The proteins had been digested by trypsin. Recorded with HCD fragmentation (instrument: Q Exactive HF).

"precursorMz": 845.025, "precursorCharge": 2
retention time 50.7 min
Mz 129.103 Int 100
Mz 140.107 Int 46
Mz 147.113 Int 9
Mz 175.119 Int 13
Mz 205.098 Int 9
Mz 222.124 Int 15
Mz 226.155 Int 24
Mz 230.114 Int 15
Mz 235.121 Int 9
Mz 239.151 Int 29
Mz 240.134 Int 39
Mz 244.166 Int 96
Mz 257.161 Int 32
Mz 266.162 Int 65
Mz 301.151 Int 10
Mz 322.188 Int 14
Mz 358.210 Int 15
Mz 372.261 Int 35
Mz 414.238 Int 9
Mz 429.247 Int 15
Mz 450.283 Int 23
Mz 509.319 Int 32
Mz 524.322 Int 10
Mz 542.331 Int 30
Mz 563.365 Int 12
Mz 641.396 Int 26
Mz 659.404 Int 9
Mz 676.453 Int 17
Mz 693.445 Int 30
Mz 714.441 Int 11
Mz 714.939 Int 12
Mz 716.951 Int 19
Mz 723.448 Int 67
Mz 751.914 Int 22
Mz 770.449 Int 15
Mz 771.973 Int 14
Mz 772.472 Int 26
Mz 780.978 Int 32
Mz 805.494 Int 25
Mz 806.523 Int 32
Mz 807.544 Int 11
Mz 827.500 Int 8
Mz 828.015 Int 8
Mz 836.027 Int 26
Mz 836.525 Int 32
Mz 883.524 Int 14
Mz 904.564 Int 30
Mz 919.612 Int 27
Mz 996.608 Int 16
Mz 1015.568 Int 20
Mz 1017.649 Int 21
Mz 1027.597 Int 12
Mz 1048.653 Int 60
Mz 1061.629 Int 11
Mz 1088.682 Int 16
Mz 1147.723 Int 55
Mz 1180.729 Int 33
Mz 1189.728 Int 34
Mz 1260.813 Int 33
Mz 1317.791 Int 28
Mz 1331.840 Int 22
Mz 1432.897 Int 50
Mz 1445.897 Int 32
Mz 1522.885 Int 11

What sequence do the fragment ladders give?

Converting the precursor at m/z 845.025 (2+) to neutral mass gives 1688.035 Da.

For the y series, read from the C-terminus and start from water plus a proton (19.018):
y1 147.113: +128.095 = K
y2 244.166: +97.053 = P
y3 372.261: +128.095 = K
y4 509.319: +137.058 = H
y(n) 693.445: +184.126 = a gap (could be A + L/I, in either order)
y(n) 806.523: +113.078 = L/I
y(n) 919.612: +113.089 = L/I
y(n) 1048.653: +129.041 = E
y(n) 1147.723: +99.070 = V
y(n) 1260.813: +113.090 = L/I
y(n) 1331.840: +71.027 = A
y(n) 1432.897: +101.057 = T
Last y ion to MH+: 256.15 = a gap (could be K + Q, in either order)

The b series goes from the N-terminus, and its starting value is a proton (1.007):
b2 257.161: +256.154 = a gap (could be K + Q, in either order)
b3 358.210: +101.049 = T
b4 429.247: +71.037 = A
b5 542.331: +113.084 = L/I
b6 641.396: +99.065 = V
b7 770.449: +129.053 = E
b8 883.524: +113.075 = L/I
b9 996.608: +113.084 = L/I
b(n) 1180.729: +184.121 = a gap (could be A + L/I, in either order)
b(n) 1317.791: +137.062 = H
b(n) 1445.897: +128.106 = K
Step from the final b ion to the whole peptide (MH+ - H2O): 225.14 = a gap (could be K + P, in either order)

Partial sequence: (256.154 Da)TALVELL(184.121 Da)HKPK. Any L could be I.

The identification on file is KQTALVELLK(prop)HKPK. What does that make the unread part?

- KQ: calculated 256.154, observed 256.154
- K(prop): calculated 184.121, observed 184.121
Total: 1688.035 Da calculated, 1688.035 Da from the precursor.

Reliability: 90%
Explained peaks:
129.103,y1-H2O
147.113,y1
226.155,y2-H2O
230.114,int(QT)
239.151,b2-H2O
240.134,b2-NH3
244.166,y2
257.161,b2
266.162,int(HK)
301.151,int(QTA)
322.188,int(K(prop)H)
358.210,b3
372.261,y3
414.238,int(QTAL)
429.247,b4
450.283,int(K(prop)HK)
509.319,y4
524.322,b5-H2O
542.331,b5
563.365,int(LK(prop)HK)
641.396,b6
659.404,b11^2+
693.445,y5
714.441,b12-H2O^2+
714.939,b12-NH3^2+
716.951,y12^2+
723.448,b12^2+
770.449,b7
771.973,b13^2+
772.472,y13-NH3^2+
780.978,y13^2+
806.523,y6
836.027,parent-H2O^2+
836.525,parent-H2O^2+ 13C
883.524,b8
919.612,y7
996.608,b9
1048.653,y8
1147.723,y9
1180.729,b10
1260.813,y10
1317.791,b11
1331.840,y11
1432.897,y12
1445.897,b12